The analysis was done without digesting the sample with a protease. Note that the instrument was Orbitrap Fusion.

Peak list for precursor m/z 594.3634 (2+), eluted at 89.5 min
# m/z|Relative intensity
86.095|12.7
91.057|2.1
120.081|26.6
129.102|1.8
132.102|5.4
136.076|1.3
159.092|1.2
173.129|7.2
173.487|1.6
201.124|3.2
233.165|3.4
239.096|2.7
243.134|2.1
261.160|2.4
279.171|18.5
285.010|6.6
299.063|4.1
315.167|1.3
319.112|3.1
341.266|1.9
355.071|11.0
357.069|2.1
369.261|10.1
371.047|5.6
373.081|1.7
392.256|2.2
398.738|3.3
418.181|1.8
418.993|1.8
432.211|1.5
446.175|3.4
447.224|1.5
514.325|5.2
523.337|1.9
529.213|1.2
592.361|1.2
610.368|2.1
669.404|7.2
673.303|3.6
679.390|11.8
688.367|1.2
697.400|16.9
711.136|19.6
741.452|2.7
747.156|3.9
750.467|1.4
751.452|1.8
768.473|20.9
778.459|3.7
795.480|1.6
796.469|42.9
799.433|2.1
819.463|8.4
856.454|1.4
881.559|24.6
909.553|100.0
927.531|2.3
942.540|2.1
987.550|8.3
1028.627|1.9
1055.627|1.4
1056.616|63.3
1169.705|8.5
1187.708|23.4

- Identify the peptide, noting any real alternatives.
  RVLPGSSVLFL [99%]

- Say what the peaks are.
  {"86.095": "imm L/I", "120.081": "imm F", "132.102": "y1", "261.160": "y2-H2O", "279.171": "y2", "341.266": "a3", "369.261": "b3", "392.256": "y3", "398.738": "b8++", "523.337": "b5", "592.361": "b6-H2O", "610.368": "b6", "669.404": "a7", "679.390": "b7-H2O", "697.400": "b7", "768.473": "a8", "778.459": "b8-H2O", "796.469": "b8", "819.463": "y8", "881.559": "a9", "909.553": "b9", "1028.627": "a10", "1056.616": "b10"}

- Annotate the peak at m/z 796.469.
  That's b8 at m/z 796.469, in other words the first 8 residues (RVLPGSSV), charge 1+.

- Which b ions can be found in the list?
  b3, b5, b6, b7, b8, b9 and b10.

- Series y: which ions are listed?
  y1, y2, y3 and y8.

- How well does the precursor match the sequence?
  m/z (calc) = 594.3610; error = +4.1 ppm.